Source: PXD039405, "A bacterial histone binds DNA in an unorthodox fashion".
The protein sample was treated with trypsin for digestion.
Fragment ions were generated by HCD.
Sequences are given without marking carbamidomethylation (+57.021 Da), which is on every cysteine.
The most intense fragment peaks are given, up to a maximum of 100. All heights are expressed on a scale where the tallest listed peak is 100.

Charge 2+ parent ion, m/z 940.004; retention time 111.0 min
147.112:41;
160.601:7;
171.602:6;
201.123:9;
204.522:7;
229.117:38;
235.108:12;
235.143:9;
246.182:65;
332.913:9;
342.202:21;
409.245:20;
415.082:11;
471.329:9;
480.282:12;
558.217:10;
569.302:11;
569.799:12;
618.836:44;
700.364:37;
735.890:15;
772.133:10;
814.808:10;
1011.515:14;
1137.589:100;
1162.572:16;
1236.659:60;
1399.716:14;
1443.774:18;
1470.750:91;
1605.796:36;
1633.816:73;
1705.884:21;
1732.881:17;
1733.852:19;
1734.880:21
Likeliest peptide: DIIIDRPQADVYAYVK
How sure: confident, 99%
Theoretical neutral mass: 1877.9887 Da
Bonds covered: 8 of 15
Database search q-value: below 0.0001
Source protein: Polyketide cyclase (Bd3652, Q6MHA0)
Species: Bdellovibrio bacteriovorus
Precursor neutral mass: 1877.993 Da
Order taken from the database: D1-I2, I4-D10
Fragment annotation: 147.112 (y(1) +K), 246.182 (y(2) +V), 409.245 (y(3) +Y), 480.282 (y(4) +A), 229.117 (b(2) +DI), 342.202 (b(3) +I), 1137.589 (b(10)), 569.302 (b(10)(2+)), 1236.659 (b(11) +V), 618.836 (b(11)(2+)), 1399.716 (b(12) +Y), 700.364 (b(12)(2+)), 1470.750 (b(13) +A), 735.890 (b(13)(2+)), 1633.816 (b(14) +Y), 1732.881 (b(15) +V), 201.123 (a(2)), 235.108 (int YA), 569.799 (b(10)(2+) isotope)